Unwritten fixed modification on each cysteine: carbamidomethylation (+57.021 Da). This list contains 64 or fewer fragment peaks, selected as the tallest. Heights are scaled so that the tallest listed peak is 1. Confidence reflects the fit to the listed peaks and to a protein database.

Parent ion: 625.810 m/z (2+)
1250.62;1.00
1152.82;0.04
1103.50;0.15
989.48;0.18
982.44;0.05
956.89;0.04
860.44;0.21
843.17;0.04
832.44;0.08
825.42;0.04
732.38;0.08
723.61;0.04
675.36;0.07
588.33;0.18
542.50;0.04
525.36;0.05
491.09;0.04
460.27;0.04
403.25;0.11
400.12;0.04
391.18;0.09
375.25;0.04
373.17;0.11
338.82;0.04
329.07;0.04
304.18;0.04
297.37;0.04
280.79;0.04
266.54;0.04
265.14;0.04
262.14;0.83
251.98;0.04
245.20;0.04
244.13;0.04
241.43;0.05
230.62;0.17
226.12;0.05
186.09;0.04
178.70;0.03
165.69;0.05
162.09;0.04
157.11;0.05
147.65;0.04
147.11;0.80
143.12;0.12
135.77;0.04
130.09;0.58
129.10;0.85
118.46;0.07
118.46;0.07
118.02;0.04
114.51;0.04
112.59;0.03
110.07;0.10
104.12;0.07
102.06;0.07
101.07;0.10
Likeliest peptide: RFVGQSGQEDK 0.99
Mods: none
Molecular formula: C52H83N17O19
Theoretical neutral mass: 1249.6051 Da
Share of listed intensity explained: 74%
Cleavages seen: 9 of 10
Protein match: ATP-dependent RNA helicase DDX54 (Ddx54, Q8K4L0)
Location: 730-740
Neutral mass: 1249.605 Da
Stretches of unproven order: R1-F2
Peak identities:
  1250.62 p
  129.10 y1-H2O
  262.14 y2
  147.11 y1
  130.09 y1-NH3
  860.44 b8
  588.33 b5
  989.48 b9
  373.17 y3-H2O
  403.25 b3
  101.07 Q immonium
  391.18 y3
  732.38 b7
  832.44 a8
  675.36 b6
  102.06 E immonium
  186.09 int(GQ)
  304.18 b2
  244.13 y2-H2O
  375.25 a3
  460.27 b4

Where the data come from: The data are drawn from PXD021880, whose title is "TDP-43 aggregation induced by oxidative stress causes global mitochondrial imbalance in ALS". Organism: Mus musculus. enzyme=trypsin. Data acquired on Q Exactive HF. These are deconvoluted peaks, so an ion of higher charge, the precursor included, can appear at its 1+ m/z.